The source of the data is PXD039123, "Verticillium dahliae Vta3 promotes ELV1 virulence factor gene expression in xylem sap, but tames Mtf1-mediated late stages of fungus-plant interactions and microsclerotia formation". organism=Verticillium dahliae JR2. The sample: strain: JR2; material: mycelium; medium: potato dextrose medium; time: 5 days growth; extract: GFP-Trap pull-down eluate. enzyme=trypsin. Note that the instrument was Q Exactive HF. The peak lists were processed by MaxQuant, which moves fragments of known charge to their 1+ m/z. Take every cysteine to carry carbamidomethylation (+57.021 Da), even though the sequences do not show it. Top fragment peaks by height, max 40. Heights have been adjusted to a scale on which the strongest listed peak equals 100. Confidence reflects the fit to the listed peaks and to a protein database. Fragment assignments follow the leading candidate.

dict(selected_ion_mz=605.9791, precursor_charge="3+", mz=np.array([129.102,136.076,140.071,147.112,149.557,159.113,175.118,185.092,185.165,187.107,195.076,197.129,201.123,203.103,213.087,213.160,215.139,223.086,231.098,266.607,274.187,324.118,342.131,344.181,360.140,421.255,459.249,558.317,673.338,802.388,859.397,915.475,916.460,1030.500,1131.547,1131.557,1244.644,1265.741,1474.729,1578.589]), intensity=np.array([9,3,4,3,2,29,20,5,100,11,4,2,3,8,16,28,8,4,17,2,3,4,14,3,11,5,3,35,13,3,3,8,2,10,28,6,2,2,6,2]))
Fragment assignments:
175.12	y1 +R
274.19	y2 +V
421.26	y3 +F
558.32	y4 +H
673.34	y5 +D
915.48	y7 +NK
1030.50	y8 +D
1131.56	y9 +T
1244.64	y10 +I
1474.73	y12 +TE
802.39	y13^2 +E
213.16	b2 +LV
185.17	a2
197.13	int. IT-18
203.10	int. ET-28
213.09	int. ET-18
215.14	int. IT
231.10	int. ET
342.13	int. ETE-18
344.18	int. TEI
360.14	int. ETE
ID: LVETEITDNKDHFVR
Probability correct: 99%
Modified residues: none
Calculated monoisotopic mass: 1814.9163 Da
Bond coverage: 11 of 14
From protein: Sulfite oxidase (BJF96_g10197, A0A2J8CWI5)
Position in protein: 120-134
Taxon: Verticillium dahliae
Residues whose order the peaks leave open: L1-V2, T4-E5, N9-K10